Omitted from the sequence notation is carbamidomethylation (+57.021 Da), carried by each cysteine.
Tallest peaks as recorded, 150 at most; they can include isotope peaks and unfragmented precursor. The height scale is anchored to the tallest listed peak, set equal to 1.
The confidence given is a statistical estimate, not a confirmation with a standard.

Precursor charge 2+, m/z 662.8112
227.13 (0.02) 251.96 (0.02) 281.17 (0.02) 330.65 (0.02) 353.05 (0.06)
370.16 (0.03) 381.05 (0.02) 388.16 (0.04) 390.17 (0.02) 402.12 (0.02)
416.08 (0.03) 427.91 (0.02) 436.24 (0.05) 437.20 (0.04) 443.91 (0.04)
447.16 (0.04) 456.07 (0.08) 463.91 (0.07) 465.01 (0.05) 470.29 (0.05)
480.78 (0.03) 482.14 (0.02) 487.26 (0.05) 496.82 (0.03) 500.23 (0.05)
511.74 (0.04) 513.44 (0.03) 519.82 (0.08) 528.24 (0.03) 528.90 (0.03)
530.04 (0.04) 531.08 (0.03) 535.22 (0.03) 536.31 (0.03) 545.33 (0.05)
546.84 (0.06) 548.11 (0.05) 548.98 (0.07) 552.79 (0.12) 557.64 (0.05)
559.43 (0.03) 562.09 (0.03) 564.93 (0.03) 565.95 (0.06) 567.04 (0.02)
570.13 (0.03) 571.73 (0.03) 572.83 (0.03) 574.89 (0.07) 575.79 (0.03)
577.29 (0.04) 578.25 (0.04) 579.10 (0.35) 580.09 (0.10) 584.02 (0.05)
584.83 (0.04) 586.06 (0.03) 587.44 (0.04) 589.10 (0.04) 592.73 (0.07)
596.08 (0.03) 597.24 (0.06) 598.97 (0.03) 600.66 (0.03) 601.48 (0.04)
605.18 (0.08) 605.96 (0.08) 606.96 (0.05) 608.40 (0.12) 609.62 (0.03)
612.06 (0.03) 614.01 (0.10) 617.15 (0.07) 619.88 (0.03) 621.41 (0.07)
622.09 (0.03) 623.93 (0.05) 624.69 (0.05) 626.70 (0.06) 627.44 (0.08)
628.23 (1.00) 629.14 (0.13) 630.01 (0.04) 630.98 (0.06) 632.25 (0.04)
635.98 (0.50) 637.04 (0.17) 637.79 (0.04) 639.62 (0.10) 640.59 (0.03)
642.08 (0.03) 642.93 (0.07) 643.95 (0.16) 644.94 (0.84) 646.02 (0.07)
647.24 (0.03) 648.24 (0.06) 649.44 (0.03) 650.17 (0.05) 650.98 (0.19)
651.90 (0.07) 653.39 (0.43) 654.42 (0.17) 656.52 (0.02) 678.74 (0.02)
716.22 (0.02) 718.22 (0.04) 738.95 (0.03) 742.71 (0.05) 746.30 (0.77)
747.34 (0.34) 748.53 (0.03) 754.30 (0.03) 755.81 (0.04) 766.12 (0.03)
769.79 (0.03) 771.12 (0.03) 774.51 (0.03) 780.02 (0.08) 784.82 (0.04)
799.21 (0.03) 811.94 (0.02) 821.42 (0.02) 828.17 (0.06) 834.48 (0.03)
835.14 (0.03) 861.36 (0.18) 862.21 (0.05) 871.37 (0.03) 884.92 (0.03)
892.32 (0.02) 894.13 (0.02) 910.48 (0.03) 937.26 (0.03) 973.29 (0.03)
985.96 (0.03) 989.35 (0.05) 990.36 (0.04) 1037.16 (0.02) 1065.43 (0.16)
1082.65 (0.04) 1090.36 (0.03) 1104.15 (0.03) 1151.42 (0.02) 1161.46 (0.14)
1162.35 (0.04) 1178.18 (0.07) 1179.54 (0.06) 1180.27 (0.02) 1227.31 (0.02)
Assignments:
388.16: y(3) +QIK
535.22: y(4) +F
746.30: y(6) +PN
861.36: y(7) +D
552.79: y(9)^2 +DQ
1161.46: y(10) +G
579.10: b(5)
937.26: b(8) +PNF
1065.43: b(9) +Q
370.16: y(3)-18
632.25: y(5)-17
447.16: b(4)-17
562.09: b(5)-17
653.39: precursor-18^2
580.09: b(5) 13C
747.34: y(6) 13C
862.21: y(7) 13C
1162.35: y(10) 13C
Peptide: YGDQDPNFQIK (very high, 99%)
Modified residues: none; Molecular formula: C59H85N15O20; Monoisotopic mass: 1323.6095 Da; Precursor error: -1.3 ppm; Bond coverage: 7 of 10; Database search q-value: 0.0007; From protein: Hexamerin (PMACD_LOCUS13818, A0A821WR65); Position in protein: 450-460

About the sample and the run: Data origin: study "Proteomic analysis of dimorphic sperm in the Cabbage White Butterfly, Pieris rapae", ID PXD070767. Organism: Pieris rapae rapae. Sample conditions: health: wild-caught adult male. enzyme=trypsin. Tandem mass spectra were obtained on Orbitrap Fusion Lumos by means of CID fragmentation. The fragment scans are low resolution (about ±0.5 m/z).